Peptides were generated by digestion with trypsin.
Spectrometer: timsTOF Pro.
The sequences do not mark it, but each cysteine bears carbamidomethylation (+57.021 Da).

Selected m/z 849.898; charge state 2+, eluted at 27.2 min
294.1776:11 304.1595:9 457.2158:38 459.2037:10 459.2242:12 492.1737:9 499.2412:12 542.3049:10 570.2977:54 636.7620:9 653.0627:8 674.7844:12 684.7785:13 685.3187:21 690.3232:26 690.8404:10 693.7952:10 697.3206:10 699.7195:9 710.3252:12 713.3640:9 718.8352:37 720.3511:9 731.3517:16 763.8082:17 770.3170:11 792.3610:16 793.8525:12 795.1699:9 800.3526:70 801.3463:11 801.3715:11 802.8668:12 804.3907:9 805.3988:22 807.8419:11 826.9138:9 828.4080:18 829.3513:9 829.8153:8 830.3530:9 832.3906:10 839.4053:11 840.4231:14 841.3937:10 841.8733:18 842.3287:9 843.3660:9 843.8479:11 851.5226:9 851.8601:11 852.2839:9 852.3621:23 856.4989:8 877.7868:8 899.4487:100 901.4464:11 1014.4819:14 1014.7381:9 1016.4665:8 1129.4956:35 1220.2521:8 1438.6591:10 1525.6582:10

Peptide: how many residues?
It contains 15 residues.

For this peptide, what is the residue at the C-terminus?
The residue is arginine (R).

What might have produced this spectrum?
* VYGHLDDPAGQEIER | 99%

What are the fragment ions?
304.1595 (y2); 457.2158 (b4); 542.3049 (a5); 570.2977 (b5); 685.3187 (b6); 690.3232 (y12^2+); 710.3252 (y13-17^2+); 718.8352 (y13^2+); 731.3517 (y6); 800.3526 (b7); 841.3937 (p-17^2+); 899.4487 (y8); 1014.4819 (y9); 1129.4956 (y10)

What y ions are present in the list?
y2, y6, y8, y9, y10, y12 and y13.

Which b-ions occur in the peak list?
b4, b5, b6 and b7.